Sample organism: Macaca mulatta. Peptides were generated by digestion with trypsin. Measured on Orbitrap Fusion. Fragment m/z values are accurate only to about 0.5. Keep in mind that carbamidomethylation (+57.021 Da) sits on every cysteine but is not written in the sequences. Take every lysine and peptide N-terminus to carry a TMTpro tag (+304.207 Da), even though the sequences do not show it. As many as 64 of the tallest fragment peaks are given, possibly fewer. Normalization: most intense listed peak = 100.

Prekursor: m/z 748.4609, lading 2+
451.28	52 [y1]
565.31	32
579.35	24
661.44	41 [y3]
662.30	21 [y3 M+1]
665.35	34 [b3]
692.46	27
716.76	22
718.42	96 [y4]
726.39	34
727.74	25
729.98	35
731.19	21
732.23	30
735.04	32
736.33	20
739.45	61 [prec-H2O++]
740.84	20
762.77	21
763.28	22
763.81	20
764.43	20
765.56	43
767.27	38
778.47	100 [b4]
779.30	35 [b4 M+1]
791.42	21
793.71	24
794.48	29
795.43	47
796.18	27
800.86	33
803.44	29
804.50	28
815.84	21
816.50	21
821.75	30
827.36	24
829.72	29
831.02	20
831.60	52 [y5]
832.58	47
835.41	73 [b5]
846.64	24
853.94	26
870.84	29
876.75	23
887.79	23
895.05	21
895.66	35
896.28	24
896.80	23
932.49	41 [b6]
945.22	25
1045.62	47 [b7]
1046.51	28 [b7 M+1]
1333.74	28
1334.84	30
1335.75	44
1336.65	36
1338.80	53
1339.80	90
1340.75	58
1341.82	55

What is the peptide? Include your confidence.
1) SCILGPIK: 0.98

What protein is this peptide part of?
Interleukin-1 receptor-like 2 (IL1RL2, F6WD41), residues 153 to 160 (shared; other genes: 1).